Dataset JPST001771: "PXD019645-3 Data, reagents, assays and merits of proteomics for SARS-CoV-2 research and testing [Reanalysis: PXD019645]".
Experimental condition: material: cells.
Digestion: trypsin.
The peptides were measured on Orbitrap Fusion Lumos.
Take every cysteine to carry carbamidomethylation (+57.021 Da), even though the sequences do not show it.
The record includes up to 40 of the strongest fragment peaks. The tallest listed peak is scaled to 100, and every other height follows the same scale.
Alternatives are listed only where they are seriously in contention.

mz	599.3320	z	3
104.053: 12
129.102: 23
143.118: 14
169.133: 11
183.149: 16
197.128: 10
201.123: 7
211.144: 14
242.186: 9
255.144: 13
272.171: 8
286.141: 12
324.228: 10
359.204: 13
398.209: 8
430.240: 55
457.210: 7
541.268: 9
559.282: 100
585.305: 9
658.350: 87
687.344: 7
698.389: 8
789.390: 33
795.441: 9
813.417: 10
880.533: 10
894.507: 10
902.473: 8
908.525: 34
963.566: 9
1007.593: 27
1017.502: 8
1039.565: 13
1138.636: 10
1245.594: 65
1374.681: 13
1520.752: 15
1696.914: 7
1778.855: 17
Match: VPILKPMDLMVEASPR
Est. probability: 0.99
Modifications: none; Precursor mass error: +0.3 ppm; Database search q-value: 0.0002; Residues the ladder does not order: P6-M7, P15-R16
Ions assigned: 104.053 is M immonium, 169.133 is a(2), 183.149 is internal PI-CO, 197.128 is b(2), 211.144 is internal PI, 242.186 is internal LK, 255.144 is y(2)-NH3, 272.171 is y(2), 324.228 is internal PIL, 359.204 is y(3), 430.240 is y(4), 457.210 is internal PMDL, 541.268 is y(5)-H2O, 559.282 is y(5), 658.350 is y(6), 687.344 is y(12)^2, 789.390 is y(7), 894.507 is b(8), 902.473 is y(8), 1007.593 is b(9), 1017.502 is y(9), 1138.636 is b(10), 1245.594 is y(11), 1696.914 is y(15)